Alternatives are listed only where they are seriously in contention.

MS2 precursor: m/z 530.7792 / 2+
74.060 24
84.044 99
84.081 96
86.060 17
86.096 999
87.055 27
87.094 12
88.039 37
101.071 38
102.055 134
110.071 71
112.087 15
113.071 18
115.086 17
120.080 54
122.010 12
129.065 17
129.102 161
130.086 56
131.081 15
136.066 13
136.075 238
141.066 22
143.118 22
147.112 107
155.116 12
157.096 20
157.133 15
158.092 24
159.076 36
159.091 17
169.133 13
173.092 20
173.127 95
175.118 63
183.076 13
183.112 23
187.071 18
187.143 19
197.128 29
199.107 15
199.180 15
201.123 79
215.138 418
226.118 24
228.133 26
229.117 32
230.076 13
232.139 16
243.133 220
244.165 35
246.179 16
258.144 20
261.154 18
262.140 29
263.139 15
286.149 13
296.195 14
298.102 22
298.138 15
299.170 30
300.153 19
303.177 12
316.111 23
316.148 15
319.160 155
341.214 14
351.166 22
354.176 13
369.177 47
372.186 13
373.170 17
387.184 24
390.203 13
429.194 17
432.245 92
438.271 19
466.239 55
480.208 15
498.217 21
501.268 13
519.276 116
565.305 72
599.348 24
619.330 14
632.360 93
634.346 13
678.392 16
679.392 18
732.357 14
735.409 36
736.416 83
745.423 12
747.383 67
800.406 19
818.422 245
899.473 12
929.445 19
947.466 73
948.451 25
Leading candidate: LEADLSLGDK
Chance of being right: 99%
Chemical formula: C45H77N11O18 | Theoretical neutral mass: 1059.5448 Da | Share of listed intensity explained: 68% | Bond coverage: 9 of 9 | From protein: AHNAK nucleoprotein 2 (A0A8C0MAN8) | Residues: 50-59 | Protein's organism: Canis lupus | Precursor neutral mass: 1059.544 Da
Fragment assignments: {"Imm-E-H2O": 84.044, "Imm-K-NH3": 84.081, "Imm-L/I": 86.096, "Imm-D": 88.039, "Imm-E": 102.055, "y1-H2O": 129.102, "y1-NH3": 130.086, "y1": 147.112, "int AD-CO": 159.076, "int LS-CO": 173.127, "int LS-H2O": 183.112, "int AD": 187.071, "int LS": 201.123, "a2": 215.138, "int DL": 229.117, "b2": 243.133, "int SLG": 258.144, "y2": 262.140, "int EAD-H2O": 298.102, "int DLS-H2O": 298.138, "int ADL": 300.153, "int EAD": 316.111, "int DLS": 316.148, "y3": 319.160, "int SLGD": 373.170, "int ADLS": 387.184, "b4": 429.194, "y4": 432.245, "y5-H2O": 501.268, "y5": 519.276, "y6": 632.360, "y7": 747.383, "y8-H2O": 800.406, "y8": 818.422, "y9": 947.466}

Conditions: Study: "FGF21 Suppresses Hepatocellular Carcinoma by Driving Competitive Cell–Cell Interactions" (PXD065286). Material from Canis lupus familiaris was analysed. Experimental condition: strain: MDCK; material: cells; genotype: FLAG-tagged ASK1 stable expression with tetracycline-inducible Scrib shRNA; extract: biotin switch, anti-FLAG immunoprecipitation of ASK1, trypsin digest. Proteins were proteolysed with trypsin. Data were collected on Q Exactive.